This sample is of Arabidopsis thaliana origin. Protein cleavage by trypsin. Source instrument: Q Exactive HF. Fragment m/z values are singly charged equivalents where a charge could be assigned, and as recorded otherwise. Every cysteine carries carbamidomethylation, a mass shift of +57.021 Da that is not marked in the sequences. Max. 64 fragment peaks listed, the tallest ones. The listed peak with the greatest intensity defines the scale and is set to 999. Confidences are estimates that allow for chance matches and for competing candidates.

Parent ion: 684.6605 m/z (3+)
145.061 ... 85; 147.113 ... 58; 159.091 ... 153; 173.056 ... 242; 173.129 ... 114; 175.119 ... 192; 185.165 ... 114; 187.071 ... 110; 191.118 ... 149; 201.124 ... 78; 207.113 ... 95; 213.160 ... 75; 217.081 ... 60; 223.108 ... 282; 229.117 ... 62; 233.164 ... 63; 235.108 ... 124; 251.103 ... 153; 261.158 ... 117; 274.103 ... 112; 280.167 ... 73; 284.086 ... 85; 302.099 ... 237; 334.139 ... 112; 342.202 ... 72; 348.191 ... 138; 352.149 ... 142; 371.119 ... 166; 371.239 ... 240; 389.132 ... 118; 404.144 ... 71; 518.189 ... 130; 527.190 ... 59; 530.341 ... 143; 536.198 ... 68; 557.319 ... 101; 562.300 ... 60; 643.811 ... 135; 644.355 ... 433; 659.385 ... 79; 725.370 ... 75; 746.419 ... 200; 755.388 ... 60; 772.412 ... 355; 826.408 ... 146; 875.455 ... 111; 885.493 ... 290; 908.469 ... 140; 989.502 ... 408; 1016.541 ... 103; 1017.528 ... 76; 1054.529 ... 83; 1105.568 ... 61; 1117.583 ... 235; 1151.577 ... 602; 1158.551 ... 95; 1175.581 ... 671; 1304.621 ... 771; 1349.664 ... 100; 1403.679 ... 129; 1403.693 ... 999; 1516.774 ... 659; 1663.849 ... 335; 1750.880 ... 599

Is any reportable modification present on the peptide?
Nope.

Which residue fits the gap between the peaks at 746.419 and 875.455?
The distance between the peaks is 129.036, which fits the residue mass of glutamate (E), 129.043.

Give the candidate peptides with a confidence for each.
DGESFIVEWNESEGAVKR [very strong, 99%]

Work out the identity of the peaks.
1403.693: y12; 1304.621: y11; 1175.581: y10; 1516.774: y13; 1750.880: y15; 989.502: y9; 1663.849: y14; 173.056: b2; 302.099: b3; 746.419: y7; 175.119: y1; 371.119: b4-H2O; 159.091: imm W; 530.341: y5; 348.191: internal SFI; 643.811: y11-H2O(2+); 518.189: b5-H2O; 235.108: internal SF; 389.132: b4; 261.158: internal FI; 185.165: internal IV-CO; 274.103: a3; 875.455: y8; 187.071: internal GE; 1158.551: y10-NH3; 207.113: internal SF-CO; 284.086: b3-H2O; 145.061: a2; 659.385: y6; 201.124: internal VE-CO; 213.160: internal IV; 342.202: internal IVE; 536.198: b5; 233.164: internal FI-CO; 229.117: internal VE; 217.081: internal ES

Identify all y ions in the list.
y1, y5, y6, y7, y8, y9, y10, y11, y12, y13, y14 and y15.

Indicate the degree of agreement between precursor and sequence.
Error in ppm: 0.0 (calculated m/z 684.6605).

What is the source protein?
Protein TOPLESS (TPL, Q94AI7), residues 573 to 590; the same sequence is also encoded elsewhere (other genes: 7).